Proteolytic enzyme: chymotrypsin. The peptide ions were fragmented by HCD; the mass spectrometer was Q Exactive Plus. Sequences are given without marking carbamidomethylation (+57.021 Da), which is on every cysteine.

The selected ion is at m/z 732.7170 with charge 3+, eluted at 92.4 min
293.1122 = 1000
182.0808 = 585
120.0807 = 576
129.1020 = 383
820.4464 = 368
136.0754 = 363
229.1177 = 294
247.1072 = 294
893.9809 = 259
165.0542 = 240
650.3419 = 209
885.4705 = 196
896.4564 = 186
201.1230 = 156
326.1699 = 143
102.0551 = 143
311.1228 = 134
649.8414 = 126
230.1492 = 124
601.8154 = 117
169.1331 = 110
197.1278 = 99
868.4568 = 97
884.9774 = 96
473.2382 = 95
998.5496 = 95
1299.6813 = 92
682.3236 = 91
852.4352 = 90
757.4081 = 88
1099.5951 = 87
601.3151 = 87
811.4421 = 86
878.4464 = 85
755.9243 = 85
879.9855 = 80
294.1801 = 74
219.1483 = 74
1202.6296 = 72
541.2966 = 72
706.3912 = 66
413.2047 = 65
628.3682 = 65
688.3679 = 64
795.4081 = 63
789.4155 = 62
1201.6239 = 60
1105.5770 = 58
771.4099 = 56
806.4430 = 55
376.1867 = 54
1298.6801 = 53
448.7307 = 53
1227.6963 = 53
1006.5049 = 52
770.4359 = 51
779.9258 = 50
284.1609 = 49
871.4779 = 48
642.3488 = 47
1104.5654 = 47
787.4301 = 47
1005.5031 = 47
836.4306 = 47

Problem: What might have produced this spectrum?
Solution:
  VETKGLEQLTKSPVEFVEY, 99%

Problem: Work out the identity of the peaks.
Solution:
imm. E	102.06
imm. F	120.08
imm. Y	136.08
internal PV-CO	169.13
y1+	182.08
internal PV	197.13
a2+	201.12
b2+	229.12
internal TK	230.15
internal SPV	284.16
y2-H2O+	293.11
y2+	311.12
internal PVE	326.17
internal VEF	376.19
internal SPVE	413.20
internal PVEF	473.24
b10-H2O++	541.30
b6+	628.37
b13++	706.39
b14++	755.92
b7+	757.41
b15-H2O++	811.44
b15++	820.45
b16-H2O++	884.98
b8+	885.47
b16++	893.98
b9+	998.55
b10+	1099.60
b11+	1227.70

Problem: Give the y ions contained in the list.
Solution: y1 and y2.